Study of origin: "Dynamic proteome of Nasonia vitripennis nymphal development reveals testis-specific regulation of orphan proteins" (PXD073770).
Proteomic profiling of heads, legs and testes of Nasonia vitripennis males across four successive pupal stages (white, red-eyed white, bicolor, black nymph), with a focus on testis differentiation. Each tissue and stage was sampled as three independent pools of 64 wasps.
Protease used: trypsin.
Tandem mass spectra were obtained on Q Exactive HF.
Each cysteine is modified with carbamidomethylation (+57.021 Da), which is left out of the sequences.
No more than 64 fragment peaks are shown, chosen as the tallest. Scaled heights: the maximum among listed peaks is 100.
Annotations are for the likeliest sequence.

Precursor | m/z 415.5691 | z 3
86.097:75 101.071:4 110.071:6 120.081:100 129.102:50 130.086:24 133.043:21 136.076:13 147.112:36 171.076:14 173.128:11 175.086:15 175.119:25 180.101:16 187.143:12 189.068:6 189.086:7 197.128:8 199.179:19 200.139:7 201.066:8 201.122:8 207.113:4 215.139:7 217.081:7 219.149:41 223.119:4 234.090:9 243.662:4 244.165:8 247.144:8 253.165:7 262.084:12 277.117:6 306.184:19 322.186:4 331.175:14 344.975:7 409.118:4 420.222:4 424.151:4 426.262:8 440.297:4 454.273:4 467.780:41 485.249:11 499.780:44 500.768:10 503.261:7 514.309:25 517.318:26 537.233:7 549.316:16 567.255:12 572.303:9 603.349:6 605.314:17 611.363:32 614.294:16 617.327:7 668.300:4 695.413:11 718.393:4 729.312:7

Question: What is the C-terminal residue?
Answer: R, arginine.

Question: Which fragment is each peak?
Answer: y1 +R 175.119; y6 695.413; y7(2+) +R 426.262; y8(2+) +M(ox) 499.780; y9(2+) +V 549.316; b2 +FV 247.144; y8-CH4SO(2+) 467.780; y9-CH4SO(2+) 517.318; a2 219.149; Imm-Q 101.071; Imm-F 120.081

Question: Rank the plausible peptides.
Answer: FVM(ox)RPPQVVR - very strong, 98%

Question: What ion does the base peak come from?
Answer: The signal at m/z 120.081 is annotated Imm-F: the immonium ion of phenylalanine.

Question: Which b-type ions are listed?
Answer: b2.

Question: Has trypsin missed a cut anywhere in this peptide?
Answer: Missed sites: 0.

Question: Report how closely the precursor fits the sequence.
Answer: The theoretical value, m/z 415.5693, yields a relative error of -0.4 ppm.